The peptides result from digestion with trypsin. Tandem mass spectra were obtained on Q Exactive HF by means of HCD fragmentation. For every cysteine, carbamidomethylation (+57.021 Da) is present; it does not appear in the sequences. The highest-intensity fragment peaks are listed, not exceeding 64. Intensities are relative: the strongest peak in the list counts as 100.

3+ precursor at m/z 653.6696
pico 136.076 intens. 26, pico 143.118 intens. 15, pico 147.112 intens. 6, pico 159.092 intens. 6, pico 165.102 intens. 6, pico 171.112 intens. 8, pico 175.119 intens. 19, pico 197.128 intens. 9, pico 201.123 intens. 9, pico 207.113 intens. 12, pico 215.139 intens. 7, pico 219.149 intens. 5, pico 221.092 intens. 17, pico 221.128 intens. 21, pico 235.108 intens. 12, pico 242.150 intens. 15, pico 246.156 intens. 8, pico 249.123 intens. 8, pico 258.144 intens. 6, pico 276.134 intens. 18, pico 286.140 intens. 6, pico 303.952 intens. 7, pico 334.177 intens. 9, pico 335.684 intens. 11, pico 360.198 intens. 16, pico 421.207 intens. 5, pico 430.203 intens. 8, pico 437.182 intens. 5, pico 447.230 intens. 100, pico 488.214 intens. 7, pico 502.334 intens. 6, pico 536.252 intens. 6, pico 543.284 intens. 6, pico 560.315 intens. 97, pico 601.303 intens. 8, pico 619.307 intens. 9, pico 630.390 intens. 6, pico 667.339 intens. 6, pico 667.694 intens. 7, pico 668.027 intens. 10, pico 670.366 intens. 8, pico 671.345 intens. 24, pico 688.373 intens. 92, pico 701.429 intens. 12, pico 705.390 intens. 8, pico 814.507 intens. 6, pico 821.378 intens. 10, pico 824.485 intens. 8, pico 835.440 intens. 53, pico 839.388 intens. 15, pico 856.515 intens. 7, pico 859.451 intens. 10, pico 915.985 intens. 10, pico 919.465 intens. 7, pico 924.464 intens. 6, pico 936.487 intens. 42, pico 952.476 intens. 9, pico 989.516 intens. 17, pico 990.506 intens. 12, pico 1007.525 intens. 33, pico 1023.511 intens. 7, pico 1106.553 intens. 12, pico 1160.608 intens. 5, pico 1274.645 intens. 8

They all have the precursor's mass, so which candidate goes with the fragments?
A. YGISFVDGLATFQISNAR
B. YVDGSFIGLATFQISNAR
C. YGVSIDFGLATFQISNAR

Candidate A: YGISFVDGLATFQISNAR.

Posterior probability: 99%
Annotation:
- y1, 175.119
- y2, 246.156
- y3, 360.198
- y4, 447.230
- y5, 560.315
- y6, 688.373
- y7, 835.440
- y8, 936.487
- y9, 1007.525
- b2, 221.092
- b3, 334.177
- b4, 421.207
- b6, 667.339
- b8, 839.388
- b9, 952.476
- b10, 1023.511
- y4-NH3, 430.203
- y5-NH3, 543.284
- y6-H2O, 670.366
- y6-NH3, 671.345
- y6-H2O(2+), 335.684
- y8-NH3, 919.465
- y9-H2O, 989.516
- y9-NH3, 990.506
- y11-NH3, 1160.608
- y12-H2O, 1274.645
- b8-H2O, 821.378
- b11-H2O, 1106.553
- int. GI-CO, 143.118
- int. GI, 171.112
- int. IS, 201.123
- int. SF-CO, 207.113
- int. TF-CO, 221.128
- int. SF, 235.108
- int. QI, 242.150
- int. TF, 249.123
- int. GIS, 258.144
- int. FQ, 276.134
- int. DGL, 286.140
- Y immonium, 136.076